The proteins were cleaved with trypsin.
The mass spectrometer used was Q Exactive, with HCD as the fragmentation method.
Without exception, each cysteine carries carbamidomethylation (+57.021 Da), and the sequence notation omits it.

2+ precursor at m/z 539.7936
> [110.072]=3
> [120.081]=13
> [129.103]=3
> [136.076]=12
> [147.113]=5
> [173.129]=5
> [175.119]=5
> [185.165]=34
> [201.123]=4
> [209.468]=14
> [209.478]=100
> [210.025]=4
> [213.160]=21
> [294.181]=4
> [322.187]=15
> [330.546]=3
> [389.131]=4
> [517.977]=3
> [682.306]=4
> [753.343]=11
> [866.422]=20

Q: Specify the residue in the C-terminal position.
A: K = lysine.

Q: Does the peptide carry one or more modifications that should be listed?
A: None.

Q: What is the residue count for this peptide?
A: 10 residues in total.

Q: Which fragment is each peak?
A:
120.081 → Imm-F
129.103 → y(1)-H2O
147.113 → y(1)
185.165 → a(2)
213.160 → b(2)
294.181 → y(2)
389.131 → int(ADSD)
682.306 → y(6)
753.343 → y(7)
866.422 → y(8)

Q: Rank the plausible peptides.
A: {"VLLADSDAFK": "99%"}